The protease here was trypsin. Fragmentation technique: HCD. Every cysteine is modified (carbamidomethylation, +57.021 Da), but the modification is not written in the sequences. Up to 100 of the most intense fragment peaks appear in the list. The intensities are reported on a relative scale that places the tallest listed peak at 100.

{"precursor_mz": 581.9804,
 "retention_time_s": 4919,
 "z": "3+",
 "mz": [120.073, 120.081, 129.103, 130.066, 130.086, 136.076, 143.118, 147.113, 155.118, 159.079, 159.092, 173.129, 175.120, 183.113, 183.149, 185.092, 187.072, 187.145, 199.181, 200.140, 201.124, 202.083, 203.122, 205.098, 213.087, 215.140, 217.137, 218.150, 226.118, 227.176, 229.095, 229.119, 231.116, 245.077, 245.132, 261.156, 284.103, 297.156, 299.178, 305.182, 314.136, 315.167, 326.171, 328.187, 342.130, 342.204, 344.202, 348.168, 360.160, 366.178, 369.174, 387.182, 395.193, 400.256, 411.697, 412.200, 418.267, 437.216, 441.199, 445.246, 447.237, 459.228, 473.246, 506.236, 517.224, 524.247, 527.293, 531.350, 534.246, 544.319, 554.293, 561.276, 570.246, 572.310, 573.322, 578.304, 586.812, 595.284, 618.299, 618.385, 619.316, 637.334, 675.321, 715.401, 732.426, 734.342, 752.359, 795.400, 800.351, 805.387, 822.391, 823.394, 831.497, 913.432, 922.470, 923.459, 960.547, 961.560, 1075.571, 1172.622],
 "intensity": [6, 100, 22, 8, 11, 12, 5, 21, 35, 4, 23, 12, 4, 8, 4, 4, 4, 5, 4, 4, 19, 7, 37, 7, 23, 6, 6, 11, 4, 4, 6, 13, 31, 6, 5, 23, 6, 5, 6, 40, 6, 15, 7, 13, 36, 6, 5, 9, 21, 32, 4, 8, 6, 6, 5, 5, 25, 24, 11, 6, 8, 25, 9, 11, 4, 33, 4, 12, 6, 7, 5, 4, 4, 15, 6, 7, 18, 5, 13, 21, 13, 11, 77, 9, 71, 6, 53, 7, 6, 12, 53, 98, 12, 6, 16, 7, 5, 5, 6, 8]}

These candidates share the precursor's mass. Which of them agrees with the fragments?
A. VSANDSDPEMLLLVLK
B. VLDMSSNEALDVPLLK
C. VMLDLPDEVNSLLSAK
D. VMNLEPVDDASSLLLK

C, namely VMLDLPDEVNSLLSAK. Matched b and y ions stand at 1 for A, 4 for B, 17 for C and 3 for D.

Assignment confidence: confident, 99%
Matched peaks:
  129.103 y1-H2O
  130.086 y1-NH3
  147.113 y1
  200.140 y2-H2O
  201.124 y2-NH3
  203.122 a2
  218.150 y2
  231.116 b2
  297.156 NSL-H2O internal
  305.182 y3
  315.167 NSL internal
  326.171 DLP internal
  342.130 PDE internal
  342.204 LDL internal
  344.202 b3
  360.160 MLD internal
  400.256 y4-H2O
  418.267 y4
  441.199 DLPD internal
  459.228 b4
  473.246 MLDL internal
  531.350 y5
  544.319 a5
  572.310 b5
  578.304 y11-NH3^2
  586.812 y11^2
  618.385 y6
  715.401 y7-NH3
  732.426 y7
  831.497 y8
  913.432 b8
  960.547 y9
  1075.571 y10
  1172.622 y11
Likely also present: DLHASLDAVFGGNWNK [z=3] - b2 229.119, y2 261.156, b3 366.178, b4 437.216, y3 447.237, b5 524.247, y4 561.276, y5 618.299, b6 637.334, y6 675.321, b7 752.359, y7 822.391, b8 823.394, b9 922.470